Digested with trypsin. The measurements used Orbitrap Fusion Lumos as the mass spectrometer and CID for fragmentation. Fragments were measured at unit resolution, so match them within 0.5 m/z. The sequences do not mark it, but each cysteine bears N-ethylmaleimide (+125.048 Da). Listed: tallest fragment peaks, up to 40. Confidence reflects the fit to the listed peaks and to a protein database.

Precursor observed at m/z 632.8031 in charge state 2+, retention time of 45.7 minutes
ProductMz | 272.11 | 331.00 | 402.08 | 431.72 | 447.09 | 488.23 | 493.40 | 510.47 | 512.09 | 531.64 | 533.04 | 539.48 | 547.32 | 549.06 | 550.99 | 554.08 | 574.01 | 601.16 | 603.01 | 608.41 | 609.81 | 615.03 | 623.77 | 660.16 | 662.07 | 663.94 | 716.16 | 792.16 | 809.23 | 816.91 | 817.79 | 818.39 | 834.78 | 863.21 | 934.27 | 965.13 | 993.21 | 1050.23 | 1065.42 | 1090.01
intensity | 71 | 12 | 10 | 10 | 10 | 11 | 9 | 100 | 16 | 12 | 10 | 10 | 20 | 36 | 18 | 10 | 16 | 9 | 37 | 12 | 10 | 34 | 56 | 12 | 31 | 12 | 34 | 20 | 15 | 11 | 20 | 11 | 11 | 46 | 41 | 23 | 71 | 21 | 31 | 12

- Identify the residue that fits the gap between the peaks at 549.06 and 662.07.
  The residue mass of leucine or isoleucine (L/I) is 113.08, which matches the gap of 113.01.

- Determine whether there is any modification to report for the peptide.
  No, nothing to report.

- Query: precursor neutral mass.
  1263.592 Da, which is the difference m/z − 1.00728 multiplied by 2.

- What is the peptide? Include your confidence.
  - AQMAFIDTDPR [high, 99%]

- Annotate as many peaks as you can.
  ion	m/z
y(2)	272.11
y(5)	603.01
y(6)	716.16
y(7)	863.21
y(8)	934.27
y(9)	1065.42
y(9)²⁺	533.04
b(3)	331.00
b(4)	402.08
b(5)	549.06
b(6)	662.07
b(9)	993.21
precursor-H2O²⁺	623.77

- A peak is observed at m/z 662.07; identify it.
  Ion: b(6). m/z: 662.07. Corresponds to the first 6 residues (AQMAFI), charge 1+.